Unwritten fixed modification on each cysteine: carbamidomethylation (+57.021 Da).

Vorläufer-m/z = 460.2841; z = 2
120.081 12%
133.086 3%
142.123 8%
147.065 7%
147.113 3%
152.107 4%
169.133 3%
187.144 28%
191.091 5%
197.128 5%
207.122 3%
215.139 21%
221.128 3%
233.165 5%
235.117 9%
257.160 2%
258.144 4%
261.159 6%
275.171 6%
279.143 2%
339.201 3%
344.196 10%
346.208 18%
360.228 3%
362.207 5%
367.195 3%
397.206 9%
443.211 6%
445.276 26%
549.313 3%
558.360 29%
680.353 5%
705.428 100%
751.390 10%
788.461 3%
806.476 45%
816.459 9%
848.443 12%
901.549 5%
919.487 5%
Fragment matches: y1 +K 147.11, y2 +Q 275.17, y3 +A 346.21, y4 +V 445.28, y5 +L 558.36, y6 +F 705.43, y7 +T 806.48, b2 +LT 215.14, b3 +F 362.21, y2-H2O 257.16, y2-NH3 258.14, y7-H2O 788.46, b2-H2O 197.13, b3-H2O 344.20, a2 187.14, FL-CO internal 233.17, FL internal 261.16, FLV internal 360.23, imm. F 120.08
Best candidate: LTFLVAQK
Posterior probability: 0.99
PTMs: none | Molecular formula: C44H74N10O11 | Mass error: -0.2 ppm | Intensity explained: 74% | From protein: Acetyl-CoA carboxylase 1 (Acaca, Q5SWU9) | Position in protein: 1326-1333 | Taxon: Mus musculus | Order not fixed by the main ion series: none

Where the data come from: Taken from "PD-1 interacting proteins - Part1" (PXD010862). organism=Mus musculus. The sample: material: CD4+ effector T cells; extract: Strep-Tactin affinity purification of PD-1 complexes. Digestion: trypsin. The spectra were recorded on Orbitrap Fusion Lumos. Fragment m/z values are singly charged equivalents where a charge could be assigned, and as recorded otherwise.